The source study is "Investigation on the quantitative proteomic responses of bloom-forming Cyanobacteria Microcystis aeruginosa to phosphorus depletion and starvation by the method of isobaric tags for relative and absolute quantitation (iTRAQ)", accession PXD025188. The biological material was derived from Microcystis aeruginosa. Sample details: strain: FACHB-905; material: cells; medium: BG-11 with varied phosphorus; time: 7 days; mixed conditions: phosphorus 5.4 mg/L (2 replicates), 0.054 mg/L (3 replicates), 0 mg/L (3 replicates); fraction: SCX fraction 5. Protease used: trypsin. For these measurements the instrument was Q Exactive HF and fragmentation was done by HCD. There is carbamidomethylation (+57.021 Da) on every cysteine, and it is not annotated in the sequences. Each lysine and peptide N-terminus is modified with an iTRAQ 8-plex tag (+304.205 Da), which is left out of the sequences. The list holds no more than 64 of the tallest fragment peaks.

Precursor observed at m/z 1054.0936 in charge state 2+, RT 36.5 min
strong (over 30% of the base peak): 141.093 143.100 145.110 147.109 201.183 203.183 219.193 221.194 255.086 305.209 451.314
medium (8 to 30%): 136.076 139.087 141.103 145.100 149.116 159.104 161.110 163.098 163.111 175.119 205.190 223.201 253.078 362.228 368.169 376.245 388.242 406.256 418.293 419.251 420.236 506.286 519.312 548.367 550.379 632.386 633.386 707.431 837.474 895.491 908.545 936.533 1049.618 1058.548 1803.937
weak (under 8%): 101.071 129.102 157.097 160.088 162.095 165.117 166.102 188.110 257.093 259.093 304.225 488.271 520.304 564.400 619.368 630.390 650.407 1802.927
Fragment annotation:
| m/z | ion |
|---|---|
| 451.314 | y1 |
| 650.407 | y3 |
| 707.431 | y4 |
| 895.491 | y6 |
| 1058.548 | y7 |
| 406.256 | b1 |
| 633.386 | b3 |
| 837.474 | b5 |
| 936.533 | b6 |
| 1049.618 | b7 |
| 908.545 | a6 |
| 101.071 | immonium Q |
| 136.076 | immonium Y |
| 305.209 | intact tag |
ID: TINFGVIYGMGAQK - almost certain, 99%
Formula: C82[13C]14H155N23[15N]2O25S | Calculated monoisotopic mass: 2106.1757 Da | Matched intensity: 20% | Backbone bonds with an ion: 9 of 13 | Protein match: DNA polymerase I (polA, B0JWF3) | Organism: Microcystis aeruginosa | Observed mass: 2106.173 Da | Order not fixed by the main ion series: I2-N3, F4-G5, G9-M10, A12-Q13